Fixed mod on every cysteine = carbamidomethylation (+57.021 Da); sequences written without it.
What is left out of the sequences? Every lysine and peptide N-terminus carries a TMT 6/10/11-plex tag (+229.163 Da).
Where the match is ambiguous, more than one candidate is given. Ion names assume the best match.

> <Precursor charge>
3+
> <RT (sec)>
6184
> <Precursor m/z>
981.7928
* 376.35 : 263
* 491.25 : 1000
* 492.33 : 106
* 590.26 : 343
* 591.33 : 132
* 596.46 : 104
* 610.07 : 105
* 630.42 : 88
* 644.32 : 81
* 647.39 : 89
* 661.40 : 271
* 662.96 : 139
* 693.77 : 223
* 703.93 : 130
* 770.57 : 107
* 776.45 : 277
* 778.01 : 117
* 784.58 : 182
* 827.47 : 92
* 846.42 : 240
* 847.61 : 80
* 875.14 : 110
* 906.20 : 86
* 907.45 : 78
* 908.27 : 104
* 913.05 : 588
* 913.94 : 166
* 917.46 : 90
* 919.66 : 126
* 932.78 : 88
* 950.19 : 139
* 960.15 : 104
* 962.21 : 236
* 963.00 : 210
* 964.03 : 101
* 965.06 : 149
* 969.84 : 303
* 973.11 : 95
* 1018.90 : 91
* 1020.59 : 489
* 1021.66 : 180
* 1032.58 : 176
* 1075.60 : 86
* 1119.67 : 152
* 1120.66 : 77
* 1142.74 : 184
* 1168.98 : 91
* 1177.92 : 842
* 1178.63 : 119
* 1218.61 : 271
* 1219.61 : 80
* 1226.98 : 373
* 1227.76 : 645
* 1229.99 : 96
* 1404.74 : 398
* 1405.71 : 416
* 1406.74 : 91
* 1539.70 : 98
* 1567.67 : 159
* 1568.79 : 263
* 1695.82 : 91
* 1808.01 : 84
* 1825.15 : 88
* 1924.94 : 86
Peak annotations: y(1) (376.35) | y(2) (491.25) | y(3) (590.26) | y(4) (661.40) | y(5) (776.45) | y(7) (1020.59) | y(8) (1119.67) | y(11) (1539.70) | y(11)++ (770.57) | y(19)++ (1142.74) | b(6) (846.42) | b(8) (1032.58) | b(10) (1218.61) | b(12) (1404.74) | b(13) (1567.67) | b(13)++ (784.58) | b(14) (1695.82) | b(15)++ (913.05) | b(20)++ (1177.92) | b(21)++ (1226.98) | b(12)-H2O++ (693.77) | b(18)-H2O++ (1075.60) | b(11)-H2O++ or y(4)-NH3 (644.32) | y(2) 13C (492.33) | y(3) 13C (591.33) | b(6) 13C (847.61) | y(7) 13C (1021.66) | y(8) 13C (1120.66) | b(10) 13C (1219.61) | b(12) 13C (1405.71)
Sequence: TAEEGEGEGESVYQEVDEDAVDK (secure)
PTMs: only the fixed ones
Theoretical neutral mass: 2942.3558 Da
Error: +0.2 ppm
Matched intensity: 63%
From protein: La-related protein 1 (PAPYR_2051, A0ABQ8UXJ6)
Residues: 743-765
Protein's organism: Paratrimastix pyriformis
Neutral mass: 2942.357 Da
Order not shown by the fragments: T1-E4, G5-E6, G7-E8, G9-E10, S11-V12, D17-E18

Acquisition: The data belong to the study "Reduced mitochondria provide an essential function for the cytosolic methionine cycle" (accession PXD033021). This sample is of Paratrimastix pyriformis origin. Recorded for this sample: material: cells; tmt channels: differential centrifugation subcellular fractions (LOPIT). The digesting enzyme was trypsin. MS/MS on Orbitrap Fusion, fragmentation by CID. MS2 resolution: low (0.5 m/z tolerance).